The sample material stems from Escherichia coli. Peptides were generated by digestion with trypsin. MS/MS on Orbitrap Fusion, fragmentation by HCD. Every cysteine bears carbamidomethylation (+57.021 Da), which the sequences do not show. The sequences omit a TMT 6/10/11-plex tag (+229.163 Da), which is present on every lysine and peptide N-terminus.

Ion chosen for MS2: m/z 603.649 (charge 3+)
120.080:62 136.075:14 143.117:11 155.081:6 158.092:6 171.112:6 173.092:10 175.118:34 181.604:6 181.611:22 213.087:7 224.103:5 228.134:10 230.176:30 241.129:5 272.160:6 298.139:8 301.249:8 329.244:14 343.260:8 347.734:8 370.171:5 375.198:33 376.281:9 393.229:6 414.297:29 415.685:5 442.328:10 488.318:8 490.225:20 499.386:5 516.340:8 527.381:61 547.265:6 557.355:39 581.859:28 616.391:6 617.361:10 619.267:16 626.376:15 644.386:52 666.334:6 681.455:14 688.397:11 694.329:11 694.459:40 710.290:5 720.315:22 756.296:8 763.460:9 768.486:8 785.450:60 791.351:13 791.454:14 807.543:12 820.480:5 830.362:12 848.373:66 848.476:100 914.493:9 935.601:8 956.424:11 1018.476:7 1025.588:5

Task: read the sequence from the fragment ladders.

For precursor m/z 603.649 and charge 3+: neutral mass 1807.925 Da.

In the y series, reading runs from the C-terminus and begins at water plus a proton (19.018):
y1 175.118: +156.100 = R
y3 375.198: +200.080 = a mass that would fit A + E
y4 490.225: +115.027 = D
y5 619.267: +129.042 = E
y6 720.315: +101.048 = T
y7 791.351: +71.036 = A
y8 848.373: +57.022 = G
y10 1018.476: +170.103 = a mass that would fit A + V, or G + L/I
Gap between the last y ion and the whole peptide (MH+): 790.46 = a gap of unknown composition

The b-ion series, read from the N-terminus, with a start of 1.007 (one proton):
b ion 557.355: +556.348 = a gap of unknown composition
b ion 644.386: +87.031 = S
b ion 791.454: +147.068 = F
b ion 848.476: +57.022 = G

Between the cleavages of b 848.476 and y 848.373, by the precursor mass: 113.09 = L/I

Reading, N- to C-terminus: [556.348 Da]SFGLGATED[200.080 Da]R (unresolved stretches are given as masses). Read L as L or I.

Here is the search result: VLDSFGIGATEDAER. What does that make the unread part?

[+229.1629]-VLD weighs 556.342, for the gap of 556.348.
AE weighs 200.080, for the gap of 200.080.
Peptide mass: 1807.915 Da (calculated).

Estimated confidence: 99%
Explained peaks: 848.476 b6, 848.373 y8, 120.080 immonium F, 644.386 b4, 557.355 b3, 175.118 y1, 375.198 y3, 720.315 y6, 490.225 y4, 619.267 y5, 626.376 b4-H2O, 791.454 b5, 791.351 y7, 830.362 y8-H2O, 143.117 internal GI-CO, 228.134 internal GIG, 173.092 internal AT, 1018.476 y10, 155.081 internal AT-H2O, 158.092 y1-NH3, 171.112 internal GI, 415.685 y8-H2O²⁺, 820.480 a6